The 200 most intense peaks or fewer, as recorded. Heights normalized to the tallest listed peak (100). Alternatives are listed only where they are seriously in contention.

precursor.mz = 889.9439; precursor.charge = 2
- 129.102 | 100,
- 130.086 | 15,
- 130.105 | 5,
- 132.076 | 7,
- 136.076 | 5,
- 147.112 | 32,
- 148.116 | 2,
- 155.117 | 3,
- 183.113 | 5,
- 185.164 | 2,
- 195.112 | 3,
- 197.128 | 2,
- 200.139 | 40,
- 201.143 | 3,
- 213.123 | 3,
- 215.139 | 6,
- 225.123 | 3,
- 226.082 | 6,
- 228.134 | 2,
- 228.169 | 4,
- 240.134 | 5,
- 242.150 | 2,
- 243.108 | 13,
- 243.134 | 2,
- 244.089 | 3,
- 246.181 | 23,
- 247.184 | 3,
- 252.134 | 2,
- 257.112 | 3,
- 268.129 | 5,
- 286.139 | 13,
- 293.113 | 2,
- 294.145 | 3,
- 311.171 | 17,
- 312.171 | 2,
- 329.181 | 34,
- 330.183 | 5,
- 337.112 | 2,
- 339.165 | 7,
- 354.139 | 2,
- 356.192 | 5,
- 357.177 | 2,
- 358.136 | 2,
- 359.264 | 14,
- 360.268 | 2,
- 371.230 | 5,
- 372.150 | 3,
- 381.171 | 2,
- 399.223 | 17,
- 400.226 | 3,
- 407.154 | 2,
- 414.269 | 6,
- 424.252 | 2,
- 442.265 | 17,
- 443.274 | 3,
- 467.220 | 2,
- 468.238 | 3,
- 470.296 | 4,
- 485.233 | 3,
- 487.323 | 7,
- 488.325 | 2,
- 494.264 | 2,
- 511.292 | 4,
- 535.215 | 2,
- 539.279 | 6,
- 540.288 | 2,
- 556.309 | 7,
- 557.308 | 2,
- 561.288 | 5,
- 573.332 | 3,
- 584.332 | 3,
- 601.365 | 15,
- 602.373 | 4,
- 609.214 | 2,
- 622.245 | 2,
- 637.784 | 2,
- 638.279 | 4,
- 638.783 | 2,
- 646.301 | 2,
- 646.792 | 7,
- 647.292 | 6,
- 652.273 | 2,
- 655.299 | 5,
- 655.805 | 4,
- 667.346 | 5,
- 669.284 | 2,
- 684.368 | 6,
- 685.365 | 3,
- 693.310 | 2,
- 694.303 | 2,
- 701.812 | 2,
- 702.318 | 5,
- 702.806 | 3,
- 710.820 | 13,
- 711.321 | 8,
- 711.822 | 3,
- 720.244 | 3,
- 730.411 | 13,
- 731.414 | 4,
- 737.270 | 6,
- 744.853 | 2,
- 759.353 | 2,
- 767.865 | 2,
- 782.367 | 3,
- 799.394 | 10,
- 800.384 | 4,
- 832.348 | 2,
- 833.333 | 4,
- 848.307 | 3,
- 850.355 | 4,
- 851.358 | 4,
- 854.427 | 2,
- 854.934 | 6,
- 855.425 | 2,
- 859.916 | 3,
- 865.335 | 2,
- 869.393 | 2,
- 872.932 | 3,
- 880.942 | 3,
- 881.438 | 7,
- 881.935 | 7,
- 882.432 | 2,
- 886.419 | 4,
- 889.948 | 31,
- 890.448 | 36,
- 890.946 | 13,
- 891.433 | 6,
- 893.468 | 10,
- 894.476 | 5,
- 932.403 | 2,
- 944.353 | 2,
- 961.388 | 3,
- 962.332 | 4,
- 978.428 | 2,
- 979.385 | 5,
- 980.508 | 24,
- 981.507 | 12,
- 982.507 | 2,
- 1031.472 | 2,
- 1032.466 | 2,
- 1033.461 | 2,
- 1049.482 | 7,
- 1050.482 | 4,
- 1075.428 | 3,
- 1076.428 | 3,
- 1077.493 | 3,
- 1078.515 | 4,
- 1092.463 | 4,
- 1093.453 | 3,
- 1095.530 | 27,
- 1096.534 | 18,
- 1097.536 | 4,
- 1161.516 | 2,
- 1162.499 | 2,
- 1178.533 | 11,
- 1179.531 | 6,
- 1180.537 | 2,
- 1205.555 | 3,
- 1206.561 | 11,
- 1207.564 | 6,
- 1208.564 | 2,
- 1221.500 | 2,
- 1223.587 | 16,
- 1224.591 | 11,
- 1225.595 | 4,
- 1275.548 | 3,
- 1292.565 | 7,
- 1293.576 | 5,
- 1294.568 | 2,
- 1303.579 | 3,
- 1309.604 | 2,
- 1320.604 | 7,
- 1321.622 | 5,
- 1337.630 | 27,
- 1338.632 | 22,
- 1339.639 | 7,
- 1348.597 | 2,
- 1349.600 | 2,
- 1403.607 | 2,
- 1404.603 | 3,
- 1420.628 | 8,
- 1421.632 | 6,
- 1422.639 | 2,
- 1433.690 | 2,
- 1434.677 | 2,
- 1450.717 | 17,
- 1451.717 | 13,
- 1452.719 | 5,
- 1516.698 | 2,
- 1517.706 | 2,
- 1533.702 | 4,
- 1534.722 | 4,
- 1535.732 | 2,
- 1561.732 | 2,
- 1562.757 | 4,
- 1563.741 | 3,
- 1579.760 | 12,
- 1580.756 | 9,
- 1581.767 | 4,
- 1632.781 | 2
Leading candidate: AKELNQDSYENQLVK (0.99)
PTMs: none
Theoretical neutral mass: 1777.8846 Da
Mass error: -6.4 ppm
Intensity explained: 80%
Bonds covered: 14 of 14
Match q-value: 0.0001
Order not fixed by the main ion series: none
Annotated peaks: 129.102: y1-H2O | 130.086: y1-NH3 | 130.105: y1-H2O M+1 | 136.076: imm. Y | 147.112: y1 | 148.116: y1 M+1 | 183.113: b2-NH3 | 200.139: b2 | 201.143: b2 M+1 | 215.139: internal EL-CO | 225.123: internal EL-H2O | 228.134: internal LN | 228.169: y2-H2O | 242.150: internal QL | 243.108: internal NQ | 243.134: internal EL | 246.181: y2 | 247.184: y2 M+1 | 293.113: internal YE | 311.171: b3-H2O | 312.171: b3-H2O M+1 | 329.181: b3 | 330.183: b3 M+1 | 339.165: internal ELN-H2O | 354.139: internal ENQ-H2O | 356.192: internal LNQ | 357.177: internal ELN | 358.136: internal NQD | 359.264: y3 | 360.268: y3 M+1 | 371.230: internal KEL | 372.150: internal ENQ | 407.154: internal YEN | 414.269: a4 | 424.252: b4-H2O | 442.265: b4 | 470.296: y4-NH3 | 485.233: internal ELNQ | 487.323: y4 | 488.325: y4 M+1 | 535.215: internal YENQ | 539.279: b5-NH3 | 540.288: b5-NH3 M+1 | 556.309: b5 | 557.308: b5 M+1 | 584.332: y5-NH3 | 601.365: y5 | 602.373: y5 M+1 | 637.784: b11-H2O++ | 638.279: b11-NH3++ | 638.783: b11-NH3++ M+1 | 646.792: b11++ | 647.292: b11++ M+1 | 667.346: b6-NH3 | 684.368: b6 | 685.365: b6 M+1 | 701.812: b12-H2O++ | 710.820: b12++ | 711.321: b12++ M+1 | 711.822: b12++ M+2 | 730.411: y6 | 731.414: y6 M+1 | 782.367: b7-NH3 | 799.394: b7 | 854.427: y14++ | 869.393: b8-NH3 | 880.942: prec-H2O++ | 881.438: prec-NH3++ | 881.935: prec-NH3++ M+1 | 882.432: prec-NH3++ M+2 | 886.419: b8 | 889.948: prec++ | 890.448: prec++ M+1 | 890.946: prec++ M+2 | 893.468: y7 | 894.476: y7 M+1 | 980.508: y8 | 981.507: y8 M+1 | 982.507: y8 M+2 | 1031.472: b9-H2O | 1032.466: b9-NH3 | 1033.461: b9-NH3 M+1 | 1049.482: b9 | 1050.482: b9 M+1 | 1078.515: y9-NH3 | 1095.530: y9 | 1096.534: y9 M+1 | 1097.536: y9 M+2 | 1161.516: b10-NH3 | 1178.533: b10 | 1179.531: b10 M+1 | 1180.537: b10 M+2 | 1206.561: y10-NH3 | 1207.564: y10-NH3 M+1 | 1208.564: y10-NH3 M+2 | 1223.587: y10 | 1224.591: y10 M+1 | 1225.595: y10 M+2 | 1275.548: b11-NH3 | 1292.565: b11 | 1293.576: b11 M+1 | 1320.604: y11-NH3 | 1337.630: y11 | 1338.632: y11 M+1 | 1339.639: y11 M+2 | 1403.607: b12-NH3 | 1404.603: b12-NH3 M+1 | 1420.628: b12 | 1421.632: b12 M+1 | 1422.639: b12 M+2 | 1433.690: y12-NH3 | 1450.717: y12 | 1451.717: y12 M+1 | 1452.719: y12 M+2 | 1516.698: b13-NH3 | 1517.706: b13-NH3 M+1 | 1533.702: b13 | 1561.732: y13-H2O | 1579.760: y13 | 1580.756: y13 M+1 | 1581.767: y13 M+2 | 1632.781: b14

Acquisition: Enzyme used for proteolysis: trypsin. Run on Orbitrap Exploris 480, fragmented with HCD.